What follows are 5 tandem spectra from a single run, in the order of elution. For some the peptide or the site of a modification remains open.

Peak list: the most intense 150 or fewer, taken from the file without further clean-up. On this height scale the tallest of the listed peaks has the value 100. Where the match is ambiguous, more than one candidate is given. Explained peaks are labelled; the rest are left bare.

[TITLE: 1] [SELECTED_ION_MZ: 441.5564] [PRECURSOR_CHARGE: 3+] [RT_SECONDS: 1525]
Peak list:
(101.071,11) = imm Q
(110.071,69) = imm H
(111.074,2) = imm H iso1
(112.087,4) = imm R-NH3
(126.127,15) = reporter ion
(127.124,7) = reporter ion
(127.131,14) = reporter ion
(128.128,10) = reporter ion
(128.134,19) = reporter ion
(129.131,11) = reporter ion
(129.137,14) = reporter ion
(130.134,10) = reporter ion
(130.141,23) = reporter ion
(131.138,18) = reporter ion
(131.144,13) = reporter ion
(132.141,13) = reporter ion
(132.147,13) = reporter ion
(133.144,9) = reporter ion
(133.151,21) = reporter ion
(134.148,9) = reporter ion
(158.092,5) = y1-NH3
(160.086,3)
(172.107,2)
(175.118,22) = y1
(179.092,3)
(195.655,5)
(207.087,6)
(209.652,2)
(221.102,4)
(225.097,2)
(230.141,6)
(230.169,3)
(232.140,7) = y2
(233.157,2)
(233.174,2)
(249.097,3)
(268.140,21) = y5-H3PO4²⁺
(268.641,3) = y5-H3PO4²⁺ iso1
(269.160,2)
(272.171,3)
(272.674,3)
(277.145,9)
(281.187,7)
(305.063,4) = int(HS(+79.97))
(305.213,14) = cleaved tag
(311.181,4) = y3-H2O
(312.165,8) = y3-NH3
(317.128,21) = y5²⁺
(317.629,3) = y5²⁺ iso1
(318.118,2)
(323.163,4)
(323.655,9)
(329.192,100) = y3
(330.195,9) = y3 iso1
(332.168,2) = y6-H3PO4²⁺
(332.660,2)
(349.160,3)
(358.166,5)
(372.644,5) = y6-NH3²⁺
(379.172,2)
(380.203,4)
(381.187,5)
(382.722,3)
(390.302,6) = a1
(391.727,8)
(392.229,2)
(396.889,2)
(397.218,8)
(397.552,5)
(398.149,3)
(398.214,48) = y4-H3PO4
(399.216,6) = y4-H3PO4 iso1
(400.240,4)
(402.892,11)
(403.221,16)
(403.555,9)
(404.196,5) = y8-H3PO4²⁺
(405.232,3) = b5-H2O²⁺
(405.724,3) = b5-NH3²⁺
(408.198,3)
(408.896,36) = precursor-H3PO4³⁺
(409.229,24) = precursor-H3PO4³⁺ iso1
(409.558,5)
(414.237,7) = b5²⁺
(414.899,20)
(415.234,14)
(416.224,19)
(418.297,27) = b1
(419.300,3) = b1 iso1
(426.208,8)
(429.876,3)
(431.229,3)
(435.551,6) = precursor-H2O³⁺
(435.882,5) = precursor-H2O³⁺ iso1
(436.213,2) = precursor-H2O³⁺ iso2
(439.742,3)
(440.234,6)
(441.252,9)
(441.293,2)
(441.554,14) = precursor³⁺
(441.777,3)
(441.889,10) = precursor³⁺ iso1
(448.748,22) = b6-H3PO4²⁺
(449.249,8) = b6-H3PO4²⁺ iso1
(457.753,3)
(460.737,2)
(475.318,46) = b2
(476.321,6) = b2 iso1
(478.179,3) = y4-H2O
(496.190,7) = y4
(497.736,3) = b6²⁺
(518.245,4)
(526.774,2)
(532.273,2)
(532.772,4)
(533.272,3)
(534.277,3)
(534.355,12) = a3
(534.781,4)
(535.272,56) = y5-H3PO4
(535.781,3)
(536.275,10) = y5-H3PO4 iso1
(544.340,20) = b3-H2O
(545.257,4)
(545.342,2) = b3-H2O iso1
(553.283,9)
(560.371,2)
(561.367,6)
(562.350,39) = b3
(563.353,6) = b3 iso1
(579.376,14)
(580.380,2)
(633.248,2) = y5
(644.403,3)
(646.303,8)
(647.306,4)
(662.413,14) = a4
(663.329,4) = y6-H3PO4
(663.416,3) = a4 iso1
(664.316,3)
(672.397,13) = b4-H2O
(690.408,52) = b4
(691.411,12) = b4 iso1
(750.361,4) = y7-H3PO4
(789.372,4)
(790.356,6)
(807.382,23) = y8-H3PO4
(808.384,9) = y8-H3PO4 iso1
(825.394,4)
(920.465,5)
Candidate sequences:
1. (+304.21)-LGSQHS(+79.97)PGR (near certain)

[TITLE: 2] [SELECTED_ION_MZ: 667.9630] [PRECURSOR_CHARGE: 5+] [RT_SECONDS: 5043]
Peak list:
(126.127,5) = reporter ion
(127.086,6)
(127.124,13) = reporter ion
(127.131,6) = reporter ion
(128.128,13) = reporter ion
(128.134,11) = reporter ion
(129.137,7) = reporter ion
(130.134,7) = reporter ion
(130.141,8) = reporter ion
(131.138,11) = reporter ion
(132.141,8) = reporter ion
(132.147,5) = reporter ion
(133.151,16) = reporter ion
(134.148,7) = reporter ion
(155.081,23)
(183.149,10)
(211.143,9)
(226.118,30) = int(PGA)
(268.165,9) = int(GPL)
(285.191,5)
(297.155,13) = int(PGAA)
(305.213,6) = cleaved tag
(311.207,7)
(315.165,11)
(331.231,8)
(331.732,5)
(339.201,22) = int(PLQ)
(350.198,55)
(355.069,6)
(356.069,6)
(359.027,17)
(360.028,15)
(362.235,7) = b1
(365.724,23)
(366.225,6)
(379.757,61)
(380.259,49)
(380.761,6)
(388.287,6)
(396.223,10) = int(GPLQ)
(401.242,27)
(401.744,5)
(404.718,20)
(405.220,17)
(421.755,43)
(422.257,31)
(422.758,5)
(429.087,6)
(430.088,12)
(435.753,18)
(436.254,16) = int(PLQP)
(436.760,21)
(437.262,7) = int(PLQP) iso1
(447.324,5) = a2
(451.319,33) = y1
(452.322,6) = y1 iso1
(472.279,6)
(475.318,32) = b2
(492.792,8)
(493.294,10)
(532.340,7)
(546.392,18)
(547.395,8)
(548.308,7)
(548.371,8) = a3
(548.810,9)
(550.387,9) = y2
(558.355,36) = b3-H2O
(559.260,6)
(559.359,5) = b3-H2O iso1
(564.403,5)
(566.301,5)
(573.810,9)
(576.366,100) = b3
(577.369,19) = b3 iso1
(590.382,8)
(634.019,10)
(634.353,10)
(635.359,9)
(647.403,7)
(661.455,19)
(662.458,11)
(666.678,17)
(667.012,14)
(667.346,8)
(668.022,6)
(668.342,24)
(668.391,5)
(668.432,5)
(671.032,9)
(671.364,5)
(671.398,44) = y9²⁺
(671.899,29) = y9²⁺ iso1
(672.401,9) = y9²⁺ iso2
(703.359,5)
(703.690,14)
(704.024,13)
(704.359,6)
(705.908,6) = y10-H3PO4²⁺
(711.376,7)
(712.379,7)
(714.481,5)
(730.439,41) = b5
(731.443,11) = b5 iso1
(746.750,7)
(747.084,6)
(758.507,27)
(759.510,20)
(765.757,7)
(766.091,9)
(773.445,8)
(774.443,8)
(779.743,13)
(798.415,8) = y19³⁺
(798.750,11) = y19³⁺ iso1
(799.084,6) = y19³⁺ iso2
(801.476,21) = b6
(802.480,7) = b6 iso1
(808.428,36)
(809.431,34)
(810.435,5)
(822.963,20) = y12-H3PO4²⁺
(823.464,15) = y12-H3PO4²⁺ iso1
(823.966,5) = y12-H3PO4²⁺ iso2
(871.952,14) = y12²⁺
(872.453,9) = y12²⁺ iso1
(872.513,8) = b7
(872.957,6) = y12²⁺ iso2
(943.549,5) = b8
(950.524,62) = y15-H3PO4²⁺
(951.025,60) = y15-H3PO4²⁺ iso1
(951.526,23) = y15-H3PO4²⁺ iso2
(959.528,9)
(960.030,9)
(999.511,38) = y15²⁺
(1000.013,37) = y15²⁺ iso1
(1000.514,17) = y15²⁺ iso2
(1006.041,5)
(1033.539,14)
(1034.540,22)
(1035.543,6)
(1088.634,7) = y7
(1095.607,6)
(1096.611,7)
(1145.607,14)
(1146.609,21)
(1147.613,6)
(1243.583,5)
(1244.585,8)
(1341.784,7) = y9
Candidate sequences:
1. (+304.21)-GLTPGAAAGPLQPSAPHS(+79.97)PRPQQGQVK(+304.21) (near certain)

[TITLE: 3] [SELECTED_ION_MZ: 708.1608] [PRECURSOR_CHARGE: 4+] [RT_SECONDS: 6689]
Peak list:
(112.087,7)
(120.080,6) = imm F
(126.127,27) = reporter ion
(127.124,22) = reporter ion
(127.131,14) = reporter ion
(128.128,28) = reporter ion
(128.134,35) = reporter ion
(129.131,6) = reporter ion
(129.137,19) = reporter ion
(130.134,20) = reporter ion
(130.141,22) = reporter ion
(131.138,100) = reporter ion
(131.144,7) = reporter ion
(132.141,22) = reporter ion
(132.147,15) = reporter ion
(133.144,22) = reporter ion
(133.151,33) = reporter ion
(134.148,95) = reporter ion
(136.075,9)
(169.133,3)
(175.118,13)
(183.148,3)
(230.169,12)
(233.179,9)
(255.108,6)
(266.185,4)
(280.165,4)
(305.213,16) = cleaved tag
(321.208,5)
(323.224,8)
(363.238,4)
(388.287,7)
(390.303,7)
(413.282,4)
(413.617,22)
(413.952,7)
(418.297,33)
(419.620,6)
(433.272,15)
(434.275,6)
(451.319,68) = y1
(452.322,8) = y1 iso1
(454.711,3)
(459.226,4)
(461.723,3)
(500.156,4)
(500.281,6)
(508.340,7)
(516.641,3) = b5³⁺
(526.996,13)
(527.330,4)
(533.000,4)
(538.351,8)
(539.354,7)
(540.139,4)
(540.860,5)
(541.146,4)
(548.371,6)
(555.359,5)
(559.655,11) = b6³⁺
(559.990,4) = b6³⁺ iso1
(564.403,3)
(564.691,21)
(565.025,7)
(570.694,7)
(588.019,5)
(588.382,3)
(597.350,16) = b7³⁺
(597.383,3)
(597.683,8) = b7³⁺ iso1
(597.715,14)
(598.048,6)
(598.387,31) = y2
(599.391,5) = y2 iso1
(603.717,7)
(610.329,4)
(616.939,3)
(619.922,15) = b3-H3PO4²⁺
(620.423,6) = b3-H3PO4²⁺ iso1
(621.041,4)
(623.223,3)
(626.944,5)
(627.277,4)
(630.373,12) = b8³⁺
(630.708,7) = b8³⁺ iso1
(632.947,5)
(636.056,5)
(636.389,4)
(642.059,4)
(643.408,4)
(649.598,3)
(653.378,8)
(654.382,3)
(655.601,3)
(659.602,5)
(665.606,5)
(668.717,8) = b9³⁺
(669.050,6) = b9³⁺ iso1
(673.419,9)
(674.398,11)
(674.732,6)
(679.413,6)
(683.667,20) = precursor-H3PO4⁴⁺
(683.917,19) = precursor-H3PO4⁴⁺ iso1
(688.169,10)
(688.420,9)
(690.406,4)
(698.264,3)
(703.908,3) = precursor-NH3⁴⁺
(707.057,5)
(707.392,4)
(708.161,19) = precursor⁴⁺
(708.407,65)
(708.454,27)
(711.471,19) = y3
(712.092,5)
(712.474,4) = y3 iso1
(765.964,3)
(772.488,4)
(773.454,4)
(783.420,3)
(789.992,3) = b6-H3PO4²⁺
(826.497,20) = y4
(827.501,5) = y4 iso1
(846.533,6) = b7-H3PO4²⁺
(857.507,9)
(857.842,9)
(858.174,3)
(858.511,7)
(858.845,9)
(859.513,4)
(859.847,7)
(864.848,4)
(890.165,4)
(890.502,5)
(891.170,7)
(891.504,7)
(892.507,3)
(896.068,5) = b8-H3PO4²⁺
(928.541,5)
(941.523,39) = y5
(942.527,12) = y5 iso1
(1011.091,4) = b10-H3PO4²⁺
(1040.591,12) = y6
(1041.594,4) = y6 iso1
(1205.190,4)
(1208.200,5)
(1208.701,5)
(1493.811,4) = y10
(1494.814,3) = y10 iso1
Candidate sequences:
1. (+304.21)-K(+304.21)K(+304.21)S(+79.97)PNELVDDLFK(+304.21) (near certain)

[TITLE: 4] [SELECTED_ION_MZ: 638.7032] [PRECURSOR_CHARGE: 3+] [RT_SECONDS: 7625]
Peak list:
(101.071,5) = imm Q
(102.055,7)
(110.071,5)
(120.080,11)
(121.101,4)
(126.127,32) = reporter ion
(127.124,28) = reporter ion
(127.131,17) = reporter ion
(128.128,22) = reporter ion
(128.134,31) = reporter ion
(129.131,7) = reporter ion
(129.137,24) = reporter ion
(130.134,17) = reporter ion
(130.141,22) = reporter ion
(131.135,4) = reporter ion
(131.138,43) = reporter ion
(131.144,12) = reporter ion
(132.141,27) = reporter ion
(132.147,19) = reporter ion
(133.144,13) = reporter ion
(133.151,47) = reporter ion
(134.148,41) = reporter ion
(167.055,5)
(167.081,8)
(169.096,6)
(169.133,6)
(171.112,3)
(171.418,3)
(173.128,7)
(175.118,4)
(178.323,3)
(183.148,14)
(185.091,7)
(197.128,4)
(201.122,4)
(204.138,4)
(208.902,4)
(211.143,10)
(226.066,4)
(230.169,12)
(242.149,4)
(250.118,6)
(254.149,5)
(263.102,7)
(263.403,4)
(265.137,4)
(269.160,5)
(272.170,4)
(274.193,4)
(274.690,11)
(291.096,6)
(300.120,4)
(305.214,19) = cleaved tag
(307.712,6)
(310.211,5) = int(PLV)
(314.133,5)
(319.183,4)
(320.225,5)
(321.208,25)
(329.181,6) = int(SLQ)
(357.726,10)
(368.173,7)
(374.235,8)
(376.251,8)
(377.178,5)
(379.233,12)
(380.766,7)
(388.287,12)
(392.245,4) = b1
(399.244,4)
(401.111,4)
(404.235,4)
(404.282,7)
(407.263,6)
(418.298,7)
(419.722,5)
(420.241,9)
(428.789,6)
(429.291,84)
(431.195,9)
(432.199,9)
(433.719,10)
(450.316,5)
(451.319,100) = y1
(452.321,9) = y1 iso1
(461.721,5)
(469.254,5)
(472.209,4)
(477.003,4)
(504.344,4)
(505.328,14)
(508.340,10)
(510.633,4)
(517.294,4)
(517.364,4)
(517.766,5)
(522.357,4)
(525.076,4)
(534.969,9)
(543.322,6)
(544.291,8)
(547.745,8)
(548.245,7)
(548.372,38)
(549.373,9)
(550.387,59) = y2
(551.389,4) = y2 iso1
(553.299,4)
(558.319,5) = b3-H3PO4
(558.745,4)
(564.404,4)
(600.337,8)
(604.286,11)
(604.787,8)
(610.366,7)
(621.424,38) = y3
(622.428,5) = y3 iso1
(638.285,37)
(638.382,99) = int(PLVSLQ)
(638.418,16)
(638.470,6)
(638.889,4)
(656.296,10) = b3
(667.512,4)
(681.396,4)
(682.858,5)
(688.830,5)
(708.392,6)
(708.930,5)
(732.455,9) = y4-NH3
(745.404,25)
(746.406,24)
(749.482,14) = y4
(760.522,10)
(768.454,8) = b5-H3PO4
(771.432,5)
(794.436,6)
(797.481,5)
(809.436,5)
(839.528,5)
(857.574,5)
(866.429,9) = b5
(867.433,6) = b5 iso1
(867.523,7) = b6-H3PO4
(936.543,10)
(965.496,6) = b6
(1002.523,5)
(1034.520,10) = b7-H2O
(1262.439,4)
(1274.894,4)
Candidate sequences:
1. (+304.21)-SPS(+79.97)PLVSLQAVK(+304.21) (toss-up)
2. (+304.21)-S(+79.97)PSPLVSLQAVK(+304.21) (toss-up)

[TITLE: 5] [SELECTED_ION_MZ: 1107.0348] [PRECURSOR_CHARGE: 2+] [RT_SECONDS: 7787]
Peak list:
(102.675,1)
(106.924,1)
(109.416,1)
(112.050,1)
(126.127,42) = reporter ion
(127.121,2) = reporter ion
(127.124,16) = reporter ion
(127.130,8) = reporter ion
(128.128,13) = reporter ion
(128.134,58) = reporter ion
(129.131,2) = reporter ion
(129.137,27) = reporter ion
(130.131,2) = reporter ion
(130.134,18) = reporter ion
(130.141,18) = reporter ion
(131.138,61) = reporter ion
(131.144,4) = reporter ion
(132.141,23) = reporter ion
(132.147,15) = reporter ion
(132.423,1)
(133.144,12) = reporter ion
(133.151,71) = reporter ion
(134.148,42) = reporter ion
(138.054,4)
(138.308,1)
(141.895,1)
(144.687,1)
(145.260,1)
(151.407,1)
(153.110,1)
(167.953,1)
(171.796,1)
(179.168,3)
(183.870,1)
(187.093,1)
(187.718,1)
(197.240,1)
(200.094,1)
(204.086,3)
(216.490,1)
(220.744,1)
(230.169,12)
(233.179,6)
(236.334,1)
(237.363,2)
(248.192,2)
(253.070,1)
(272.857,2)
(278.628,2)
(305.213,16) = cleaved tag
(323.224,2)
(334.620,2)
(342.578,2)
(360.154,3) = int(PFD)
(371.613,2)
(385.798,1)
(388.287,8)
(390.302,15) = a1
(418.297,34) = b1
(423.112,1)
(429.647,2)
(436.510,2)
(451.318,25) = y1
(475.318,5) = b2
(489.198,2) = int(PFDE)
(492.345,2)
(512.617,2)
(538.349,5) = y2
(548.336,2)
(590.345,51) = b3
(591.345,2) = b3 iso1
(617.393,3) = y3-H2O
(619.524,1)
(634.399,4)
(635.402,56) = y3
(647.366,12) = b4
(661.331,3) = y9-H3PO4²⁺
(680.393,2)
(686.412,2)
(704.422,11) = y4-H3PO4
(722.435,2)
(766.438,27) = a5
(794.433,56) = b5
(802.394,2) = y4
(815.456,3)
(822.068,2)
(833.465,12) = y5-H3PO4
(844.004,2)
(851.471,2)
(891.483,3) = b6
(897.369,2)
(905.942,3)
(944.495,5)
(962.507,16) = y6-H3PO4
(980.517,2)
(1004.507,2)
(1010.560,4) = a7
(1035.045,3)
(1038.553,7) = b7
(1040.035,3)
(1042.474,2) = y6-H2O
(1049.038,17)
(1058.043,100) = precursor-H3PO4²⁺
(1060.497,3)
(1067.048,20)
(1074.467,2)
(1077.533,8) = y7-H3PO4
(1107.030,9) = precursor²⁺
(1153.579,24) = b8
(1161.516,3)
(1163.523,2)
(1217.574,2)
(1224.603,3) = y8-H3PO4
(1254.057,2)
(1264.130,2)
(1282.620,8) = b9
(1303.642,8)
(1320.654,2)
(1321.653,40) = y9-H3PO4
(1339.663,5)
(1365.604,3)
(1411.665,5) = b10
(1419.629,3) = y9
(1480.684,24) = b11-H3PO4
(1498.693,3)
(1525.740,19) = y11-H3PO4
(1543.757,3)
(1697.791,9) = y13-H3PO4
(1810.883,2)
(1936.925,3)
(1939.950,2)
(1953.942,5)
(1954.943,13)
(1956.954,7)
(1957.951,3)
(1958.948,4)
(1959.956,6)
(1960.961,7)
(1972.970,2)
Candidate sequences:
1. (+304.21)-IGDGFPFDEES(+79.97)PSK(+304.21) (near certain)

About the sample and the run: Recorded for this sample: fraction: 1. Protease for the digest: trypsin. Ions fragmented via HCD.